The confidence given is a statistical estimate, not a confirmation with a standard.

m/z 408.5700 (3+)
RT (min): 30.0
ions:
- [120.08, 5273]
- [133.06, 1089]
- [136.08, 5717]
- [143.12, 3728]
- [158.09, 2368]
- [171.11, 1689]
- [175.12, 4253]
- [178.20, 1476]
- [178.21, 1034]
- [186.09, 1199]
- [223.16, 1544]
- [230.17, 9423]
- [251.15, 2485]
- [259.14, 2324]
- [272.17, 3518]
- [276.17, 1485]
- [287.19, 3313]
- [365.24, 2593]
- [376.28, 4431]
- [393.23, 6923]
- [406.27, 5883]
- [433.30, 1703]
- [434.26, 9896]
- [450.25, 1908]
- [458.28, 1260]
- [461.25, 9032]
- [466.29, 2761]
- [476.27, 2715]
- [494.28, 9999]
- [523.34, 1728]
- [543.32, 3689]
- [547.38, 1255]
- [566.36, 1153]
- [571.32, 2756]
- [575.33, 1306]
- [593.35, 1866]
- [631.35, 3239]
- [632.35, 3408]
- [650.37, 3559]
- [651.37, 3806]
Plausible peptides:
#1 (+229.16)-YTVGLGQTR | 99%
PTMs: a TMT 6/10/11-plex tag on the N-terminus
Theoretical neutral mass: 1222.6873 Da
Error: +0.7 ppm
Matched intensity: 57%
Backbone bonds with an ion: 7 of 8
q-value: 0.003
Order not fixed by the main ion series: G6-Q7
Ions assigned: imm. Y at 136.08, int. GL-CO at 143.12, y1-NH3 at 158.09, int. GL at 171.11, y1 at 175.12, int. GQ at 186.09, whole tag at 230.17, y2-NH3 at 259.14, y2 at 276.17, a1 at 365.24, b1 at 393.23, y4 at 461.25, a2 at 466.29, b2-H2O at 476.27, b2 at 494.28, b3-H2O at 575.33, b3 at 593.35, y6 at 631.35, b4-H2O at 632.35, b4 at 650.37

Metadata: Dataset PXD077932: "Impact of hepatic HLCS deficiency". Species sampled: Mus musculus. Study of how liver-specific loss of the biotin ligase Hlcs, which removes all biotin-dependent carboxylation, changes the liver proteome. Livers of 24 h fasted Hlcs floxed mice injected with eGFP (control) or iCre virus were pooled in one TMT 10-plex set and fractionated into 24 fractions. Sample details: run type: fraction series; material: liver; genotype: Hlcs floxed; time: 24 h fasted; tmt mix: eGFP-injected control and iCre-injected Hlcs liver knockout; fraction: 2. Proteins were cut into peptides with trypsin. Instrument: Orbitrap Fusion Lumos; fragmentation: HCD.